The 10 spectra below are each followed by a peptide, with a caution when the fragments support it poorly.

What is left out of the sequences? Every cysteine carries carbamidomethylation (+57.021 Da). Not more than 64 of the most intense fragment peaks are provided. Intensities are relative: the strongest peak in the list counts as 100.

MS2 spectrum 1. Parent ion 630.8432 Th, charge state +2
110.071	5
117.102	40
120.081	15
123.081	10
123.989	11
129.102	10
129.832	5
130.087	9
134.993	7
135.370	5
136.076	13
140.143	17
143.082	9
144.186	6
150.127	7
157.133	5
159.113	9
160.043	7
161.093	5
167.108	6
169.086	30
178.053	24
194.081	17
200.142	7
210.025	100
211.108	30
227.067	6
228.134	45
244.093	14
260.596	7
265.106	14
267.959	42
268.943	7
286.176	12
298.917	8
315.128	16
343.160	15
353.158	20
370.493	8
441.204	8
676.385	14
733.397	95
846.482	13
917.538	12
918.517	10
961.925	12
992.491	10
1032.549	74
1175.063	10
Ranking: {"VQDALGFSRPVA picked at isotope +1": 0.99}
Modified residues: none | Formula: C56H90N16O17 | Calculated monoisotopic mass: 1258.6670 Da | Order not shown by the fragments: V1-Q2, F7-R9, P10-A12
Assigned peaks: 286.176 (y3), 676.385 (y6), 733.397 (y7), 846.482 (y8), 1032.549 (y10), 228.134 (b2), 343.160 (b3), 211.108 (b2-NH3), 200.142 (a2), 315.128 (int QDA), 120.081 (Imm-F)

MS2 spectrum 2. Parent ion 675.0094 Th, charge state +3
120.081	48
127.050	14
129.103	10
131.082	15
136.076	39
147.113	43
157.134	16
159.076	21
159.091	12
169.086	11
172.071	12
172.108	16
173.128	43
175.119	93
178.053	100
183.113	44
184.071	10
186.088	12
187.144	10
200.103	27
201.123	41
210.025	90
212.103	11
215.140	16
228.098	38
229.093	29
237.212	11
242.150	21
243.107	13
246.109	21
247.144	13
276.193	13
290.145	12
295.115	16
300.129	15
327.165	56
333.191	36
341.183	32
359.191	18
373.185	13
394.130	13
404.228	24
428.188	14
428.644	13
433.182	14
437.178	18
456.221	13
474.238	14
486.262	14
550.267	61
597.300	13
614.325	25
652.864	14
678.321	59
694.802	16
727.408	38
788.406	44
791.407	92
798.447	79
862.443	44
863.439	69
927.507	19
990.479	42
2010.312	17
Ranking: {"ISASVFGANNAQALQLM[Oxidation]DR picked at isotope +1": 0.98}
Modified residues: oxidation on M17 | Formula: C85H140N26O29S | Calculated monoisotopic mass: 2021.0000 Da | From protein: Iron deficiency-induced protein A (idiA, Q31L64) | Order not shown by the fragments: I1-S2, A3-S4, V5-Q12
Assigned peaks: 175.119 (y1), 290.145 (y2), 437.178 (y3), 550.267 (y4), 678.321 (y5), 791.407 (y6), 862.443 (y7), 201.123 (b2), 359.191 (b4), 373.185 (y3-CH4SO), 486.262 (y4-CH4SO), 614.325 (y5-CH4SO), 727.408 (y6-CH4SO), 798.447 (y7-CH4SO), 183.113 (b2-H2O), 341.183 (b4-H2O), 173.128 (a2), 228.098 (int SAS-H2O), 243.107 (int GAN), 246.109 (int SAS), 300.129 (int ANN), 428.188 (int NNAQ), 120.081 (Imm-F), 863.439 (y7 isotope)

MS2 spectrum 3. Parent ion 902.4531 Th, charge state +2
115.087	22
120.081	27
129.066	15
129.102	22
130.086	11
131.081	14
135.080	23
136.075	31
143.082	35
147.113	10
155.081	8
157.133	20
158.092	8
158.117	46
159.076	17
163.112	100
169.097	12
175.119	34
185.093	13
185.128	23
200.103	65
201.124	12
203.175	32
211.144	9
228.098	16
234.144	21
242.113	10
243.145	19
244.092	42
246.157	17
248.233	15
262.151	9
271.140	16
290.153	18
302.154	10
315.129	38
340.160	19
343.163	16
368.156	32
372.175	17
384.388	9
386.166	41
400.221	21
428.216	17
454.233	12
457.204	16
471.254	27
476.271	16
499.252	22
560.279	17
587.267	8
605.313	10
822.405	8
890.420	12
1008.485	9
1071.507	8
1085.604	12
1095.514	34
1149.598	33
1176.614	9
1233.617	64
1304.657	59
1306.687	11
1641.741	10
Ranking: {"AAGADIAGSEELIEEISK picked at isotope +1": 0.99}
Modified residues: none | Formula: C76H127N19O31 | Calculated monoisotopic mass: 1801.8945 Da | Order not shown by the fragments: G8-I13, E15-I16
Assigned peaks: 147.113 (y1), 234.144 (y2), 476.271 (y4), 605.313 (y5), 1233.617 (y11), 1304.657 (y12), 143.082 (b2), 200.103 (b3), 271.140 (b4), 386.166 (b5), 499.252 (b6), 129.102 (y1-H2O), 130.086 (y1-NH3), 822.405 (y16-NH3 2+), 368.156 (b5-H2O), 115.087 (a2), 243.145 (a4), 471.254 (a6), 244.092 (int GAD), 315.129 (int AGAD), 372.175 (int EEL)

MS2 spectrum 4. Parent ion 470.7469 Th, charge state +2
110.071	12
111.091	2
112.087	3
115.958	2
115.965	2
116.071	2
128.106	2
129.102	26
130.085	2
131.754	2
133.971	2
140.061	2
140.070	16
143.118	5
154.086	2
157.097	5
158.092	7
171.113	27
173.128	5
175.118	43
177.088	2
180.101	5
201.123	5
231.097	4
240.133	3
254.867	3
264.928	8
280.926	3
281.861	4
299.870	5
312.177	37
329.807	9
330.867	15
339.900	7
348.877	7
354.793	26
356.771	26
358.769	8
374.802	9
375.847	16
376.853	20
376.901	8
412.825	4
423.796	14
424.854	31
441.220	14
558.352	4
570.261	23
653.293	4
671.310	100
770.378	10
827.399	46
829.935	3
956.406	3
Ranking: {"LGVTQ[Deamidated]EHR": 0.99}
Modified residues: deamidation on Q5 | Formula: C39H65N13O14 | Calculated monoisotopic mass: 939.4774 Da | Precursor mass error: +2.0 ppm | From protein: Small ribosomal subunit protein uS3 (rpsC, Q31L13) | Order not shown by the fragments: none
Assigned peaks: 175.118 (y1), 312.177 (y2), 441.220 (y3), 570.261 (y4), 671.310 (y5), 770.378 (y6), 827.399 (y7), 171.113 (b2), 158.092 (y1-NH3), 653.293 (y5-H2O), 143.118 (a2), 129.102 (int GV-CO), 157.097 (int GV), 173.128 (int VT-CO), 201.123 (int VT), 231.097 (int TQ[Deamidated]), 110.071 (Imm-H), 112.087 (Imm-R-NH3)

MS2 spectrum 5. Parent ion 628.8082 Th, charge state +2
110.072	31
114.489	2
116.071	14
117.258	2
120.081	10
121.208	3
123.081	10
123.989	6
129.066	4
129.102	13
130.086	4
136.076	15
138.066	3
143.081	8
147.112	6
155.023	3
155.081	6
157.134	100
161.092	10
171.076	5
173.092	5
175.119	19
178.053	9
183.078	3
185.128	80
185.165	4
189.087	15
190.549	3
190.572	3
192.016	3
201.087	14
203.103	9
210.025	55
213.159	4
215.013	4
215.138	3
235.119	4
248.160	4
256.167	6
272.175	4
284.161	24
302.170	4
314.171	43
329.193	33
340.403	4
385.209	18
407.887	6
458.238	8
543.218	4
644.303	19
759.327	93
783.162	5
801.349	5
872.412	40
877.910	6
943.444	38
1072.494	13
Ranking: {"ALEALN[Deamidated]GEEGPR": 0.99}
Modified residues: deamidation on N6 | Formula: C52H85N15O21 | Calculated monoisotopic mass: 1255.6044 Da | Precursor mass error: -2.1 ppm | From protein: Valine--tRNA ligase (valS, Q5N3J4) | Order not shown by the fragments: A1-L2, G7-E8
Assigned peaks: 175.119 (y1), 272.175 (y2), 329.193 (y3), 458.238 (y4), 644.303 (y6), 759.327 (y7), 872.412 (y8), 943.444 (y9), 1072.494 (y10), 185.128 (b2), 314.171 (b3), 385.209 (b4), 157.134 (a2), 155.081 (int GP), 173.092 (int EA-CO), 183.078 (int EA-H2O), 201.087 (int EA)

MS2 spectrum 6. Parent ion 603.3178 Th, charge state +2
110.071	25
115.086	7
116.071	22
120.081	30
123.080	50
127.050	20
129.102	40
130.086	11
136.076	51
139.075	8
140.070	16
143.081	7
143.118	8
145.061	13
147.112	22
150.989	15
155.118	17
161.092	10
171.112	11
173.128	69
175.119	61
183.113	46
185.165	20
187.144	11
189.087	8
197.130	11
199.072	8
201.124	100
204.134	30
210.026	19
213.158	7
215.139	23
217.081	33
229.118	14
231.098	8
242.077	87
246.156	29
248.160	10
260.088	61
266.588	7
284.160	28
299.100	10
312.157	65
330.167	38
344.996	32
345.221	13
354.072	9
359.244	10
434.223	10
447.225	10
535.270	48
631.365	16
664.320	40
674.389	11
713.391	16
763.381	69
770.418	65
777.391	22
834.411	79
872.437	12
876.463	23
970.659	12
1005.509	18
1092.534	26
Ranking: {"LSEIVETTQ[Deamidated]GK": 0.98}
Modified residues: deamidation on Q9 | Formula: C51H88N12O21 | Calculated monoisotopic mass: 1204.6187 Da | Precursor mass error: +1.9 ppm | Order not shown by the fragments: T8-Q9
Assigned peaks: 147.112 (y1), 204.134 (y2), 434.223 (y4), 535.270 (y5), 664.320 (y6), 763.381 (y7), 876.463 (y8), 1005.509 (y9), 1092.534 (y10), 201.124 (b2), 330.167 (b3), 129.102 (y1-H2O), 130.086 (y1-NH3), 183.113 (b2-H2O), 312.157 (b3-H2O), 173.128 (a2)

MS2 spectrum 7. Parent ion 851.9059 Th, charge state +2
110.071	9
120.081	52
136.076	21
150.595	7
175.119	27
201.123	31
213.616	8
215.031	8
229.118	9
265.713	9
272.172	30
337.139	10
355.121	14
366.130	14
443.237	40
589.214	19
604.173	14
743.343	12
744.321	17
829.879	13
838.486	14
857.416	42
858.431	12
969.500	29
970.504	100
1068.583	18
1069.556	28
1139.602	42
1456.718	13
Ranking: {"FDDNAAVIIN[Deamidated]ADGNPR": 0.45, "FDDN[Deamidated]AAVIINADGNPR": 0.30}
Assigned peaks, taking the likeliest candidate: 175.119 (y1), 272.172 (y2), 443.237 (y4), 744.321 (y7), 857.416 (y8), 970.504 (y9), 1069.556 (y10), 201.123 (int IN[Deamidated]-CO), 229.118 (int IN[Deamidated]), 120.081 (Imm-F)

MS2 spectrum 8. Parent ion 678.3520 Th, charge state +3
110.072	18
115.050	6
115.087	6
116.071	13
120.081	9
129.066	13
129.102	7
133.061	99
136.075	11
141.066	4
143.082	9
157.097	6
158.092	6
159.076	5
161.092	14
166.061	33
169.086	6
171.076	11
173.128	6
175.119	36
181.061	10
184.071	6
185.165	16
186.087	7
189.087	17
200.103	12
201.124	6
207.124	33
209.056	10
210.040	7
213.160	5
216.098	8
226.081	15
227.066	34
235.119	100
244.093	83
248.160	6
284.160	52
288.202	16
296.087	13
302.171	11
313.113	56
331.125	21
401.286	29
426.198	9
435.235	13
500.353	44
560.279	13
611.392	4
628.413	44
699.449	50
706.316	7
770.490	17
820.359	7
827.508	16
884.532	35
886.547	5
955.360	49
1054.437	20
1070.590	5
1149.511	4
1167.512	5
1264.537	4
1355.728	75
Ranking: {"DQSIPHPSTGEGGAAQVLIR": 0.99}
Modified residues: none | Formula: C86H141N27O30 | Calculated monoisotopic mass: 2032.0338 Da | Precursor mass error: +0.2 ppm | From protein: Small ribosomal subunit protein uS5 (rpsE, Q31L23) | Order not shown by the fragments: D1-Q2, I4-H6, P7-T9, G10-E11
Assigned peaks: 175.119 (y1), 288.202 (y2), 401.286 (y3), 500.353 (y4), 628.413 (y5), 699.449 (y6), 770.490 (y7), 827.508 (y8), 884.532 (y9), 1070.590 (y11), 1355.728 (y14), 244.093 (b2), 331.125 (b3), 1149.511 (b11), 158.092 (y1-NH3), 611.392 (y5-NH3), 226.081 (b2-H2O), 227.066 (b2-NH3), 313.113 (b3-H2O), 426.198 (b4-H2O), 216.098 (a2), 115.050 (int GG), 115.087 (int AA-CO), 129.066 (int GA), 141.066 (int TG-H2O), 143.082 (int AA), 159.076 (int TG), 161.092 (int ST-CO), 171.076 (int ST-H2O), 173.128 (int SI-CO), 185.165 (int VL-CO), 186.087 (int GGA), 189.087 (int ST), 200.103 (int AQ), 201.124 (int SI), 207.124 (int PH-CO), 213.160 (int VL), 235.119 (int PH), 435.235 (int SIPH), 110.072 (Imm-H)

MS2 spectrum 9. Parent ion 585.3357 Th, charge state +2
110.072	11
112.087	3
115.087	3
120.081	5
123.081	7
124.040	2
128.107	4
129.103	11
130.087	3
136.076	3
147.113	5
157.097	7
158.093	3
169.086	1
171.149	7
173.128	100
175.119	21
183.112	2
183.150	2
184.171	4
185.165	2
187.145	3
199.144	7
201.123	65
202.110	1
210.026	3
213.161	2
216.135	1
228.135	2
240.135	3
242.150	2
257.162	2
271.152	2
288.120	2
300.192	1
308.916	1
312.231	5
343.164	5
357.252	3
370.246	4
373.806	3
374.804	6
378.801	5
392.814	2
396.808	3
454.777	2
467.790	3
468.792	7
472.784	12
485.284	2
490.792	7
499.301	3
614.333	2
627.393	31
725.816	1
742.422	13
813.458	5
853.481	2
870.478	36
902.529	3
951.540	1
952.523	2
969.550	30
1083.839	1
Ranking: {"TVVGAN[Deamidated]NRPLK": 0.98}
Modified residues: deamidation on N6 | Formula: C50H88N16O16 | Calculated monoisotopic mass: 1168.6564 Da | Precursor mass error: +0.4 ppm | Order not shown by the fragments: T1-V2, N7-R8, P9-L10
Assigned peaks: 147.113 (y1), 357.252 (y3), 627.393 (y5), 742.422 (y6), 813.458 (y7), 870.478 (y8), 969.550 (y9), 485.284 (y9 2+), 201.123 (b2), 300.192 (b3), 129.103 (y1-H2O), 130.087 (y1-NH3), 952.523 (y9-NH3), 183.112 (b2-H2O), 173.128 (a2), 157.097 (int VG), 171.149 (int VV-CO), 199.144 (int VV), 228.135 (int VGA), 271.152 (int NR), 343.164 (int VGAN[Deamidated]), 112.087 (Imm-R-NH3)

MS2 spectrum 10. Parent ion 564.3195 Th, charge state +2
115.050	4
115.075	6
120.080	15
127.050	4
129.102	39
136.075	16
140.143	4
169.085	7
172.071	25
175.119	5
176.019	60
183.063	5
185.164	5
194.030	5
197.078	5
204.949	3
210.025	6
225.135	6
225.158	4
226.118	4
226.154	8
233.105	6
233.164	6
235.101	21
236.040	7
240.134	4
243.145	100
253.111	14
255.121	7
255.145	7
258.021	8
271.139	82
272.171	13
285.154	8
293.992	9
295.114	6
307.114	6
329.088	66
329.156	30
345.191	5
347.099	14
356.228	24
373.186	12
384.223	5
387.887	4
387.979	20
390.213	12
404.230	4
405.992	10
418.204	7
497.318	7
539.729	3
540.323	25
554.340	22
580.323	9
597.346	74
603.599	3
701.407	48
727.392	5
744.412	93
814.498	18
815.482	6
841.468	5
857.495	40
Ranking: {"GGGVIFGPK[Carbamyl]PR": 0.90}
Modified residues: carbamylation on K9 | Formula: C51H82N16O13 | Calculated monoisotopic mass: 1126.6247 Da | Precursor mass error: -0.2 ppm | From protein: Large ribosomal subunit protein uL4 (rplD, Q31L08) | Order not shown by the fragments: P8-K9
Assigned peaks: 175.119 (y1), 272.171 (y2), 540.323 (y4), 597.346 (y5), 744.412 (y6), 857.495 (y7), 115.050 (b2), 172.071 (b3), 271.139 (b4), 384.223 (b5), 255.145 (y2-NH3), 580.323 (y5-NH3), 727.392 (y6-NH3), 243.145 (a4), 356.228 (a5), 120.080 (Imm-F)

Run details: The sample originates from Synechococcus elongatus PCC 7942 = FACHB-805. Digestion was done with trypsin. Analysis was carried out on Q Exactive. The software merged each recognised isotope cluster into one peak at charge 1.